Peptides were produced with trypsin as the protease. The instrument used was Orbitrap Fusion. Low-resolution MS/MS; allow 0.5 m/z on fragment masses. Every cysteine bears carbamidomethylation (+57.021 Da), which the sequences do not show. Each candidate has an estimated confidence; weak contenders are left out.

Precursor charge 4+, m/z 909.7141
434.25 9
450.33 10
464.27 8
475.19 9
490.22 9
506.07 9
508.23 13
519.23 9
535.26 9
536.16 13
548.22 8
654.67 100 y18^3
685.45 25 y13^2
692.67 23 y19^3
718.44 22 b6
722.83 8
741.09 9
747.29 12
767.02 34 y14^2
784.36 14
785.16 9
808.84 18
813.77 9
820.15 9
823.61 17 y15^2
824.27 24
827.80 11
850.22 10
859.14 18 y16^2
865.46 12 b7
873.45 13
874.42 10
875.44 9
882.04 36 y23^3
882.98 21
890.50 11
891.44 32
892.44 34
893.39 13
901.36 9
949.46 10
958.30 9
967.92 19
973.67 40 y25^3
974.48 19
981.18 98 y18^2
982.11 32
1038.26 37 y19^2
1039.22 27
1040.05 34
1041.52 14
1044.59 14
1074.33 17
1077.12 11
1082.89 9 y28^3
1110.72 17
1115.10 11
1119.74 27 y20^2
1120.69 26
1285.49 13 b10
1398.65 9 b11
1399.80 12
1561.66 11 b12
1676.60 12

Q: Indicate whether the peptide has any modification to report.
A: Yes, record oxidation on M15.

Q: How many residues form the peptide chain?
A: The peptide is 31 residues long.

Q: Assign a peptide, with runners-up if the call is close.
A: LYNLDVFQYELYNPM[Oxidation]ALYGSVPVLLAHSPHR
ID confidence: 99%

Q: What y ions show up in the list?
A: y13, y14, y15, y16, y18, y19, y20, y23, y25 and y28.

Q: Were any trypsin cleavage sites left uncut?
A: No missed cleavages.

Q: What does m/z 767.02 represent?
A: At m/z 767.02 the ion is y14^2, which denotes the last 14 residues (YGSVPVLLAHSPHR), charge 2+.